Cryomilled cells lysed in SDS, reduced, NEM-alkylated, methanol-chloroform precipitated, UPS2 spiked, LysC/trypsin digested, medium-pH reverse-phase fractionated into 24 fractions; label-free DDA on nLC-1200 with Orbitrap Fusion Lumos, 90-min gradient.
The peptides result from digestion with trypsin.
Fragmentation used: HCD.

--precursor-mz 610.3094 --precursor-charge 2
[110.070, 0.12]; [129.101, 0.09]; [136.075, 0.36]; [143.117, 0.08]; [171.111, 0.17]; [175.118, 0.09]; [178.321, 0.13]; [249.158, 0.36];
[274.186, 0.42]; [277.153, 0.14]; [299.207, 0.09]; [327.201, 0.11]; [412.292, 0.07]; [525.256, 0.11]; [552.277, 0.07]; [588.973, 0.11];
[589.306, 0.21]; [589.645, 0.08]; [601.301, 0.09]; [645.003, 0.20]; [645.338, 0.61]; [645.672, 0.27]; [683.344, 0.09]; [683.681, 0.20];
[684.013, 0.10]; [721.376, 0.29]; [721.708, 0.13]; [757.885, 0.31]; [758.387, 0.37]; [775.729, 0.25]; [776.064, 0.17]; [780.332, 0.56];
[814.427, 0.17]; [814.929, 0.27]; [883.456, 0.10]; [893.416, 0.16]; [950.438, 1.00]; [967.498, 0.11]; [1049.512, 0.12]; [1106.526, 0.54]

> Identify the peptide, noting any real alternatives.
  IGVGIC[+125.0477]YDVR, 0.99

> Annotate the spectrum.
136.075 → immonium Y
143.117 → a2
171.111 → b2
175.118 → y1
274.186 → y2
299.207 → a4
327.201 → b4
525.256 → y8 2+
552.277 → y4
601.301 → precursor-H2O 2+
780.332 → y5
893.416 → y6
950.438 → y7
1049.512 → y8
1106.526 → y9

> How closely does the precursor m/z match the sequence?
The calculated m/z is 610.3106, so the error is -2.0 ppm.